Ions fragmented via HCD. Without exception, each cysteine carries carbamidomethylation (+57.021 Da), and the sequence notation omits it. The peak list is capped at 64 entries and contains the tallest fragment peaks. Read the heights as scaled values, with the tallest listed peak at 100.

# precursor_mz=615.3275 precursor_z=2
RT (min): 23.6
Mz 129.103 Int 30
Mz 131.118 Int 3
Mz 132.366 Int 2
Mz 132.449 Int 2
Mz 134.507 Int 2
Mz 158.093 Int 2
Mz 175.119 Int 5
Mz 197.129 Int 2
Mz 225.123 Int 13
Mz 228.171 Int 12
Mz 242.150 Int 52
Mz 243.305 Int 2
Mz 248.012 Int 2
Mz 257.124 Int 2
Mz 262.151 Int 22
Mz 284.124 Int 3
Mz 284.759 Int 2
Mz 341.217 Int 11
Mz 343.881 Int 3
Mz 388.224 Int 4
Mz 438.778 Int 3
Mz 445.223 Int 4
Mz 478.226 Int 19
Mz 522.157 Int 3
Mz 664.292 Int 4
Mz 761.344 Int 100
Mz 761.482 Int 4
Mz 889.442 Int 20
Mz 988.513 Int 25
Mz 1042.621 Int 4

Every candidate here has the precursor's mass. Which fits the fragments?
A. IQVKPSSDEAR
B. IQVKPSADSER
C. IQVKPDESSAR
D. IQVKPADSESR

It's D: IQVKPADSESR. Matches among the b and y ions: 8 for A, 8 for B, 8 for C and 10 for D.

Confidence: 99%
Interpreted peaks:
158.093 y1-NH3
175.119 y1
225.123 b2-NH3
228.171 internal VK
242.150 b2
262.151 y2
284.124 internal PAD
341.217 b3
445.223 y8^2
478.226 y4
664.292 y6
761.344 y7
889.442 y8
988.513 y9